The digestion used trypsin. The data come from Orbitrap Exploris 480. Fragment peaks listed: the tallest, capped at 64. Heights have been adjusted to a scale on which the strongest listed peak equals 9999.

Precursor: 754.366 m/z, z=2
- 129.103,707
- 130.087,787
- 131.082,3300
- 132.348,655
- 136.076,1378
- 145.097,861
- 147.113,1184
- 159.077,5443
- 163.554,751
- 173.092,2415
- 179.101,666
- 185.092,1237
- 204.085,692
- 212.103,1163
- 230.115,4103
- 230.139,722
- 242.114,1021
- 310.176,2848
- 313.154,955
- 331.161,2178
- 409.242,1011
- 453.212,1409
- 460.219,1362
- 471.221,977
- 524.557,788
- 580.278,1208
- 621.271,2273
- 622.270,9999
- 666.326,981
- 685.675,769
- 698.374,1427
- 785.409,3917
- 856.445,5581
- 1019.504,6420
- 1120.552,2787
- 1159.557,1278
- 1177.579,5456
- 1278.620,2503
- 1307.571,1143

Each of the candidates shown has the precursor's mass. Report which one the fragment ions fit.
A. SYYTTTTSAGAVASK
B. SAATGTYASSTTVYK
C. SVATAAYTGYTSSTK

B.

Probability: 99%
Ion assignments: 129.103 (y1-H2O); 130.087 (y1-NH3); 131.082 (a2); 136.076 (imm(Y)); 145.097 (int AT-CO); 147.113 (y1); 159.077 (b2); 173.092 (int AT); 212.103 (b3-H2O); 230.115 (b3); 310.176 (y2); 313.154 (b4-H2O); 331.161 (b4); 409.242 (y3); 471.221 (b6-H2O); 580.278 (y11-H2O^2); 666.326 (y13-H2O^2); 698.374 (y6); 785.409 (y7); 856.445 (y8); 1019.504 (y9); 1120.552 (y10); 1159.557 (y11-H2O); 1177.579 (y11); 1278.620 (y12)